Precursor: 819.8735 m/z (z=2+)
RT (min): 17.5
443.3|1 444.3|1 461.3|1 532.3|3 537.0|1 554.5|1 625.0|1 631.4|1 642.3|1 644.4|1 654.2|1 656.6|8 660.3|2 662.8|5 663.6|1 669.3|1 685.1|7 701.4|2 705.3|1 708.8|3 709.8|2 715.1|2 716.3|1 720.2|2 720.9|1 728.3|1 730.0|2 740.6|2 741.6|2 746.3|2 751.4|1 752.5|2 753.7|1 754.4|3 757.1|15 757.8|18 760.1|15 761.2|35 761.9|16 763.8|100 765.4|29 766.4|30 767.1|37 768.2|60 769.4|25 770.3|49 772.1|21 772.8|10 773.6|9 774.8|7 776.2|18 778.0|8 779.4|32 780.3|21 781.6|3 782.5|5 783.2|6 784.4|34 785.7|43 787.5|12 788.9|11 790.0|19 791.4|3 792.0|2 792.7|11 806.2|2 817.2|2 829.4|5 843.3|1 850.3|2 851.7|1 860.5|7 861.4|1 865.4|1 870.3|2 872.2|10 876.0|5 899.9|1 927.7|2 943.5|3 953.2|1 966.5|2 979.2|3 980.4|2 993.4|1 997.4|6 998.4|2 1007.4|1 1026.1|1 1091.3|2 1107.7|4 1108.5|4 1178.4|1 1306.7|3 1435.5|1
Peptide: AQDAQQHAEQAQE[+57.0215]K - 60% or AQDAQQHAEQAQEK[+57.0215] - 10%
Same sequence; the site is what is uncertain.
Neutral mass: 1637.732 Da
Assignments for the first candidate:
- y13++, 784.4
- b7, 779.4
- y7, 860.5
- y8, 997.4
- y11++, 662.8
- y9-NH3, 1108.5
- y4, 532.3
- y8 13C, 998.4
- y7 13C, 861.4

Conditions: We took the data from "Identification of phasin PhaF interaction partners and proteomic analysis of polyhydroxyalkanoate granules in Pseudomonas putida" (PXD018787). The sample under study is from Pseudomonas putida KT2440. Recorded for this sample: strain: KT2440; material: PHA granules; medium: M63 nitrogen-limited minimal medium with 15 mM sodium octanoate; time: 24 hours; extract: sucrose gradient granule isolation. Proteolysis: trypsin. The instrument in this experiment was LTQ Orbitrap Velos; ions were fragmented by CID. Fragments were measured at unit resolution, so match them within 0.5 m/z.